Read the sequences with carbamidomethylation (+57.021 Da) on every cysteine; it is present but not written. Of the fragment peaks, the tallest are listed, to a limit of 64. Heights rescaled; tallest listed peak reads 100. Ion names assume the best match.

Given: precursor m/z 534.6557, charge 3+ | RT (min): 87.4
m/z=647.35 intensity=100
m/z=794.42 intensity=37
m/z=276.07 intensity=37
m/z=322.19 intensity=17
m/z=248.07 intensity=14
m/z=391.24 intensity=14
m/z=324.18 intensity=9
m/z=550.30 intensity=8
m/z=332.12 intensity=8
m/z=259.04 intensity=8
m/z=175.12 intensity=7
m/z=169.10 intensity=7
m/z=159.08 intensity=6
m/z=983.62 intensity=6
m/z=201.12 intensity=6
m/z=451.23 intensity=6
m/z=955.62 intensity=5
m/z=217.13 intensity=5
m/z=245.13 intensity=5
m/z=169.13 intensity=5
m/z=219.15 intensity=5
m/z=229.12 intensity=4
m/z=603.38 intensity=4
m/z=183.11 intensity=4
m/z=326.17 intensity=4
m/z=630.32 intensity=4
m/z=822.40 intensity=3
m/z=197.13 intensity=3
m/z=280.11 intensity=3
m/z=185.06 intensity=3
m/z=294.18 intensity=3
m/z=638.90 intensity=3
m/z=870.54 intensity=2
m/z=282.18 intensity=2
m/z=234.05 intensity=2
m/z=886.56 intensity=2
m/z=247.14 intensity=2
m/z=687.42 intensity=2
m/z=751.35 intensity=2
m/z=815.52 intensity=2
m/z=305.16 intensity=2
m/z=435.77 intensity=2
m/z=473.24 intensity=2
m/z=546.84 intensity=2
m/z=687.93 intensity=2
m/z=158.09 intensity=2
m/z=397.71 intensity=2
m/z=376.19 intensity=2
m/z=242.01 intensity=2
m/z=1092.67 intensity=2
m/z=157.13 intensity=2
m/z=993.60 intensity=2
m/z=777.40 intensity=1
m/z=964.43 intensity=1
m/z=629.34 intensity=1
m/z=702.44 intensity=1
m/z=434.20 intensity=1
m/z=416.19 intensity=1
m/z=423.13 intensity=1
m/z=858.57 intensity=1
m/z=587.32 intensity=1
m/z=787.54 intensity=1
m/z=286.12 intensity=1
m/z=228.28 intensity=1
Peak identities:
a2	201.12
b2	229.12
y2	294.18
b3	326.17
y3	391.24
y9++	546.84
y10++	603.38
y11++	638.90
y12++	687.42
y8	993.60
y9	1092.67
Sequences that fit:
  LDPALVVRPHIPFK (90%)
Calculated mass: 1600.9453 Da | Share of listed intensity explained: 11% | Bonds covered: 7 of 13 | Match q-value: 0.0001 | Organism: Bombyx mori | Measured neutral mass: 1600.945 Da | Residues whose order the peaks leave open: L1-D2, V7-I11, F13-K14
Likely also present: DCFPVEFR [z=2] - y1 175.12, b2 276.07, y2 322.19, b3 423.13, y3 451.23, y4 550.30, y5 647.35, y6 794.42

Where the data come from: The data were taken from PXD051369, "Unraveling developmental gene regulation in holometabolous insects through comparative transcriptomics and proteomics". The sample was sourced from Bombyx mori. The sample: material: whole animal; time: egg, freshly laid (white); stage: egg. The proteins had been digested by trypsin. Mass spectrometer: Orbitrap Exploris 480. Fragmentation method: HCD.